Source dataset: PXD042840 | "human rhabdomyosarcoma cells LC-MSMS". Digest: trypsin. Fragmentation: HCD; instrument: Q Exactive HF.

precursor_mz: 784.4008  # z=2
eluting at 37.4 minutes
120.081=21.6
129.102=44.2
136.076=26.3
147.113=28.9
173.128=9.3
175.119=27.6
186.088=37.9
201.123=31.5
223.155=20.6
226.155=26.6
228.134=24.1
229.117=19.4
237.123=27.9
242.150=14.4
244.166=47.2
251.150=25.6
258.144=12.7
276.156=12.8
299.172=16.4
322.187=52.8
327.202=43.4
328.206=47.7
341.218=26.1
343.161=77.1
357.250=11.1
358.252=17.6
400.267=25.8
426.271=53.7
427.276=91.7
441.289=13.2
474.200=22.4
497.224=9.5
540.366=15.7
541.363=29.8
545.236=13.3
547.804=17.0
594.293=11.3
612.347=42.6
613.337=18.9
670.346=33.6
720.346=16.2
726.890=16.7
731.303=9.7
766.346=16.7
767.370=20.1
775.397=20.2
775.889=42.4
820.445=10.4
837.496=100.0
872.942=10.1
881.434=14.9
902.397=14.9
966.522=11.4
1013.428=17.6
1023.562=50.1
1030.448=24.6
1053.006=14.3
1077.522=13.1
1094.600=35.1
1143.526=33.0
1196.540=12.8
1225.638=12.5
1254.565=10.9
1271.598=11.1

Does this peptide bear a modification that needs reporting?
No reportable modification.

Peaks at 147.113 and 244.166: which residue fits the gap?
That is a gap of 97.053, so it matches proline (P) (residue mass 97.053).

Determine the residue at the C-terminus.
Lysine, i.e. K.

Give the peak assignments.
147.113 y(1) +K, 244.166 y(2) +P, 400.267 y(3) +R, 612.347 y(5) +PD, 837.496 y(7) +PK, 966.522 y(8) +E, 1023.562 y(9) +G, 1094.600 y(10) +A, 547.804 y(10)²⁺, 1225.638 y(11) +M, 670.346 y(12)²⁺ +N, 726.890 y(13)²⁺ +I, 229.117 b(2) +DI, 343.161 b(3) +N, 474.200 b(4) +M, 545.236 b(5) +A, 731.303 b(7) +GE, 129.102 y(1)-H2O, 226.155 y(2)-H2O, 201.123 a(2), 775.397 p-H2O²⁺, 775.889 p-NH3²⁺

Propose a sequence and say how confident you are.
DINMAGEPKPDRPK
Confidence: 99%